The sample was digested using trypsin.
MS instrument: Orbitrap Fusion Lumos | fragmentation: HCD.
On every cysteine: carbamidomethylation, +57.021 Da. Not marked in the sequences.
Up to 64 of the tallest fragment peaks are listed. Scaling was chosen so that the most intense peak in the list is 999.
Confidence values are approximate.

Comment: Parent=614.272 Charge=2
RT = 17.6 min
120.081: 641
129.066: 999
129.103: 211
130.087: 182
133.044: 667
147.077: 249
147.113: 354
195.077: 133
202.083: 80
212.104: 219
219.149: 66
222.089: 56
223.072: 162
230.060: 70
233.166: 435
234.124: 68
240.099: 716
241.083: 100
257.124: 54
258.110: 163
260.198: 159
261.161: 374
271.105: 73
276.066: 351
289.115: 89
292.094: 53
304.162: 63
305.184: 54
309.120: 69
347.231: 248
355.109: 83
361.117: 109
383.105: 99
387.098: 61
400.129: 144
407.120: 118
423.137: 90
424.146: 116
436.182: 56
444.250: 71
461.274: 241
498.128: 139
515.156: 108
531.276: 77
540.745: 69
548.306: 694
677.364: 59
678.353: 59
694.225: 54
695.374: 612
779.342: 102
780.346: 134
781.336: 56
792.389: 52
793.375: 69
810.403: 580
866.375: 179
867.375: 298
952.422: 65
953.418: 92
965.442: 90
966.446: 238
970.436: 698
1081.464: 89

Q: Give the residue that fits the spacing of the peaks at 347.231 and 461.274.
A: It works out to 114.043, which fits asparagine (N) (residue mass 114.043).

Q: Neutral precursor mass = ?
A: 1226.529 Da, where the mass equals 2 times (m/z − 1.00728).

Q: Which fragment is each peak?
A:
y1 +K	147.11
y2 +L	260.20
y3 +S	347.23
y4 +N	461.27
y5 +S	548.31
y6 +F	695.37
y7 +D	810.40
y8 +C	970.44
b2 +EQ	258.11
y1-H2O	129.10
y1-NH3	130.09
y4-NH3	444.25
y5-NH3	531.28
y6-H2O	677.36
y6-NH3	678.35
y7-H2O	792.39
y7-NH3	793.38
y8-H2O	952.42
y9-NH3	1081.46
y9-H2O++	540.75
b2-H2O	240.10
b2-NH3	241.08
b3-H2O	400.13
b4-H2O	515.16
internal-SN	202.08
internal-SNS-H2O	271.11
internal-CD	276.07
internal-SNS	289.12
internal-CDF	423.14
internal-FSNS	436.18
immonium F	120.08
immonium C(cam)	133.04

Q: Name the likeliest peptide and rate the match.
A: {"EQCDFSNSLK": "high, 99%"}
Probable second peptide in the scan: LFVSGACDASAK (2+), giving b2 261.16, y3 305.18, y8 779.34, y9 866.38, y10 965.44